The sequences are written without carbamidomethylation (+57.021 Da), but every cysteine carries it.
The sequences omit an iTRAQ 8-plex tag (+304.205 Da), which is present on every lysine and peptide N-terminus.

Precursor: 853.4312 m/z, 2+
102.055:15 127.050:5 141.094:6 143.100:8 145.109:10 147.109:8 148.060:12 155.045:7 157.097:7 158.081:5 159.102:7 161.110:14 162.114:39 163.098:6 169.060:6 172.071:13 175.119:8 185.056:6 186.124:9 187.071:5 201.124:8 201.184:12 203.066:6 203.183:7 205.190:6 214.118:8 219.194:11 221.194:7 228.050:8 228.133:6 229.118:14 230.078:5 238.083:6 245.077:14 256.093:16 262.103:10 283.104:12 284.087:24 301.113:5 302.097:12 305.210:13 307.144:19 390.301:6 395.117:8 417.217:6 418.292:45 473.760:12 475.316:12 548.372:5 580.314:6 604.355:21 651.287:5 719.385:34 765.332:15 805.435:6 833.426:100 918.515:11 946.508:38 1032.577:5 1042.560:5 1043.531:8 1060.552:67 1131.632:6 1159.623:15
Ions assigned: 148.060 is y1+, 262.103 is y2+, 418.292 is b1+, 475.316 is b2+, 604.355 is b3+, 719.385 is b4+, 833.426 is b5+, 946.508 is b6+, 1060.552 is b7+, 1159.623 is b8+, 245.077 is y2-NH3+, 301.113 is y3-H2O+, 302.097 is y3-NH3+, 1043.531 is b7-NH3+, 390.301 is a1+, 805.435 is a5+, 918.515 is a6+, 1131.632 is a8+, 169.060 is GE-H2O internal, 172.071 is GN internal, 186.124 is NV-CO internal, 187.071 is GE internal, 201.124 is VE-CO internal, 214.118 is NV internal, 228.133 is NI internal, 229.118 is VE internal, 230.078 is DN internal, 102.055 is E immonium, 305.210 is cleaved tag
Suggested sequence: LGEDNINVVEGNE, 0.99
Mods: only the fixed ones
Molecular formula: C64[13C]7H116N19[15N]O28
Theoretical neutral mass: 1704.8473 Da
Precursor error: +0.3 ppm
Intensity explained: 61%
Bond coverage: 10 of 12
From protein: Serine protease 1 (PRSS1, P00760)
Peptide ends: one end was not made by the enzyme

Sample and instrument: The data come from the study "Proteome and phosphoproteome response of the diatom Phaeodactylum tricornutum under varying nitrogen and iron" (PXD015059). Sampled organism(s): Phaeodactylum tricornutum. The sample: material: cells. Enzyme: trypsin. Acquired on LTQ Orbitrap Velos.